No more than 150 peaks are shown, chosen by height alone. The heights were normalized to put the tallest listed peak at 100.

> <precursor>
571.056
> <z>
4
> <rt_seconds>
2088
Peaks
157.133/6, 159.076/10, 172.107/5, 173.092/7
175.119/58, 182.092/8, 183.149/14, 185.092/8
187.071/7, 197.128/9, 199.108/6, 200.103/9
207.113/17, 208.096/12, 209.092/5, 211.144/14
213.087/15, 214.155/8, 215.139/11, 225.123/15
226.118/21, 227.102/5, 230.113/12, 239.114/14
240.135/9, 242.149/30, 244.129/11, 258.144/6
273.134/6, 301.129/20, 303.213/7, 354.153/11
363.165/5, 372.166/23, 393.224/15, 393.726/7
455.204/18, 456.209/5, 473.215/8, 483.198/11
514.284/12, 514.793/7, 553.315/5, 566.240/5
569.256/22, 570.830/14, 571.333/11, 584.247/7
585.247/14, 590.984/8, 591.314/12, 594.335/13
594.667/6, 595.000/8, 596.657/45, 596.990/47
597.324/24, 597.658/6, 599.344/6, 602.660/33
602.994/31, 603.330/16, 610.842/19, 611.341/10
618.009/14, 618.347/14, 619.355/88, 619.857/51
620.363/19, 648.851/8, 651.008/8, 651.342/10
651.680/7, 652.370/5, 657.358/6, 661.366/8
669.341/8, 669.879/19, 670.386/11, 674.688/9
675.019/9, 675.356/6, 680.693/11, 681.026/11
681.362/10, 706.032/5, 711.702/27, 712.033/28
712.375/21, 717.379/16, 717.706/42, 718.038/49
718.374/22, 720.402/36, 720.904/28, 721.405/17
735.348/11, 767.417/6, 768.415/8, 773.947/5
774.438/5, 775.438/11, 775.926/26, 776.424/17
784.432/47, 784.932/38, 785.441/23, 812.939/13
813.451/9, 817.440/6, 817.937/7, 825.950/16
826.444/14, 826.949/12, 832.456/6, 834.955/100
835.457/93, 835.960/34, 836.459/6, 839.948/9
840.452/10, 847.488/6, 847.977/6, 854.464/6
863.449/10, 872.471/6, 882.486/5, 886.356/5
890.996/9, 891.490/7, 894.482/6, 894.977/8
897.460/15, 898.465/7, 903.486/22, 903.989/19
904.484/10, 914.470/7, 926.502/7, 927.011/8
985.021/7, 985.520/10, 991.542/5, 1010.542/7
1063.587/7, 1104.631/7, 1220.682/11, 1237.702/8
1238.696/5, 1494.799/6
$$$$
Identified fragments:
int(QA-CO)	172.107
y1	175.119
int(PL-CO)	183.149
int(TP)	199.108
int(QA)	200.103
int(PL)	211.144
a2	214.155
b2-NH3	225.123
int(TQ)	230.113
int(HT)	239.114
b2	242.149
int(YH-CO)	273.134
int(YH)	301.129
y2	303.213
int(QAY)	363.165
int(AYH)	372.166
y5++	393.224
y5++ isotope	393.726
int(AYHT)	473.215
y7++	514.284
int(IEYY)	569.256
y14+++	602.660
y14+++ isotope	602.994
y14+++ 2nd isotope	603.330
y9-NH3++	610.842
y9-NH3++ isotope	611.341
y9++	619.355
y9++ isotope	619.857
y9++ 2nd isotope	620.363
y10-NH3++	661.366
y10++	669.879
y10++ isotope	670.386
y16+++	680.693
y16+++ isotope	681.026
y16+++ 2nd isotope	681.362
y11++	720.402
y11++ isotope	720.904
y11++ 2nd isotope	721.405
y5-NH3	768.415
y12-NH3++	775.926
y12-NH3++ isotope	776.424
y12++	784.432
y12++ isotope	784.932
y12++ 2nd isotope	785.441
y13-H2O++	825.950
y13++	834.955
y13++ isotope	835.457
y13++ 2nd isotope	835.960
y13++ 3rd isotope	836.459
y14-H2O++	894.482
y14-NH3++	894.977
y6-NH3	897.460
y6-NH3 isotope	898.465
y14++	903.486
y14++ isotope	903.989
y14++ 2nd isotope	904.484
y15++	985.021
y15++ isotope	985.520
y7-NH3	1010.542
y9-NH3	1220.682
y9	1237.702
y9 isotope	1238.696
Putative peptide: LQAYHTQTTPLIEYYRKR - 99%
Calculated mass: 2280.2015 Da | Source protein: Adenylate kinase 2, mitochondrial (AK2, P54819) | Taxon: Homo sapiens | Neutral mass: 2280.195 Da

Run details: The sample was prepared from Homo sapiens. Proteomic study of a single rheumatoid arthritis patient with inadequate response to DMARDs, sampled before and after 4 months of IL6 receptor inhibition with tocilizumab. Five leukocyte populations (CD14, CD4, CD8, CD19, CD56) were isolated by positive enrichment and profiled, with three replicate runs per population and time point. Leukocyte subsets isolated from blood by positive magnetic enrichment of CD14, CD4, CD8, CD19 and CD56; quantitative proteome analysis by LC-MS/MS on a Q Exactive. Recorded for this sample: clinical group: rheumatoid arthritis; material: CD14+ monocytes; method: LC-MS/MS Q Exactive. The peptides come from proteins digested with trypsin. Which fragmentation method? HCD.